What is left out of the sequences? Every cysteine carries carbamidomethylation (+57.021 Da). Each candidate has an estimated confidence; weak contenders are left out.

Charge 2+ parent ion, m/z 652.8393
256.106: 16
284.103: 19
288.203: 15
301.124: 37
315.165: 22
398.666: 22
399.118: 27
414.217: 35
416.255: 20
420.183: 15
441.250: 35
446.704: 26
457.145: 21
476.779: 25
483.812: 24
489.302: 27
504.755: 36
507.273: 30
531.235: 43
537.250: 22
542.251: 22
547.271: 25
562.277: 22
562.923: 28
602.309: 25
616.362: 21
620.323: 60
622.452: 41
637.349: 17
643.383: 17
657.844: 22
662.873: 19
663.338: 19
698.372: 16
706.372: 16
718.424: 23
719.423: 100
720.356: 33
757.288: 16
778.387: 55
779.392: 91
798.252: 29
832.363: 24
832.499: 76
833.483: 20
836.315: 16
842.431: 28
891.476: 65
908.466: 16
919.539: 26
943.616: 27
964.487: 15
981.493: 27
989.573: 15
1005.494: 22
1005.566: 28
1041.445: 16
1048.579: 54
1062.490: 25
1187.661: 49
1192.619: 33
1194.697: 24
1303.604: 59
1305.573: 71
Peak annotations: [(284.103, "b2-NH3+"), (301.124, "b2+"), (414.217, "b3+"), (602.309, "y5-H2O+"), (620.323, "y5+"), (778.387, "y7+"), (891.476, "y8+")]
Peptide call: WNLISASVVCR
Confidence in the match: highly likely
Formula: C57H93N17O16S
Explained intensity: 15%
Protein: Lysyl oxidase homolog 4 (LOXL4, Q96JB6)
Residues: 340-350
Observed mass: 1303.664 Da

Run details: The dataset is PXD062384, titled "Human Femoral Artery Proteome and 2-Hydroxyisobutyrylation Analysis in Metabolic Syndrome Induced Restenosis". The biological material was derived from Homo sapiens. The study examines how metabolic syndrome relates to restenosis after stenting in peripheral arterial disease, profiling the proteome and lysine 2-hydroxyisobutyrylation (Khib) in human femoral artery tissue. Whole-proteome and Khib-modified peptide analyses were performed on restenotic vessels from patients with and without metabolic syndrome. Enzymatic digestion was performed using trypsin. Analysis was carried out on timsTOF Pro. The peak lists were processed by MaxQuant, which moves fragments of known charge to their 1+ m/z.